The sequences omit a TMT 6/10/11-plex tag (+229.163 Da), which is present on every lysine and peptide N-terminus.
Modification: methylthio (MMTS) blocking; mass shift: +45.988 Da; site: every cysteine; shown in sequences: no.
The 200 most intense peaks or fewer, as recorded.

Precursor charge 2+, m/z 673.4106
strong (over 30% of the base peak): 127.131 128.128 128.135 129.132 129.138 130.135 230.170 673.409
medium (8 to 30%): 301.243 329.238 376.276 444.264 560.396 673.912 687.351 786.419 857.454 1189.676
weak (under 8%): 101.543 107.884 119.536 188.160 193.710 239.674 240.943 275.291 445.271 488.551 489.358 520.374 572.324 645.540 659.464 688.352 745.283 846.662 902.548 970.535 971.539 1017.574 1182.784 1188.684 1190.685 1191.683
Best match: VDGADVALK, probability 0.99
Precursor mass error: +3.6 ppm; Bonds covered: 7 of 8; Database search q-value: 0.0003; Taxon: Oryctolagus cuniculus; Neutral mass: 1344.807 Da
Peaks accounted for: 376.276 y(1), 489.358 y(2), 560.396 y(3), 659.464 y(4), 902.548 y(7), 1017.574 y(8), 329.238 b(1), 444.264 b(2), 572.324 b(4), 687.351 b(5), 786.419 b(6), 857.454 b(7), 970.535 b(8), 301.243 a(1), 673.409 precursor++, 230.170 whole tag, 127.131 tag reporter, 128.128 tag reporter, 128.135 tag reporter, 129.132 tag reporter, 129.138 tag reporter, 130.135 tag reporter, 445.271 b(2) isotope, 673.912 precursor++ isotope, 688.352 b(5) isotope, 971.539 b(8) isotope

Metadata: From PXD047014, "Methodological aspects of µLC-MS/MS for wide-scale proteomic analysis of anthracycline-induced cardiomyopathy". The biological source of the sample is Oryctolagus cuniculus. Sample conditions: strain: New Zealand White; material: left ventricular myocardium; tmt channels: daunorubicin-treated and saline control, 3 animals each. Proteins were proteolysed with trypsin. MS instrument: Q Exactive | fragmentation: HCD.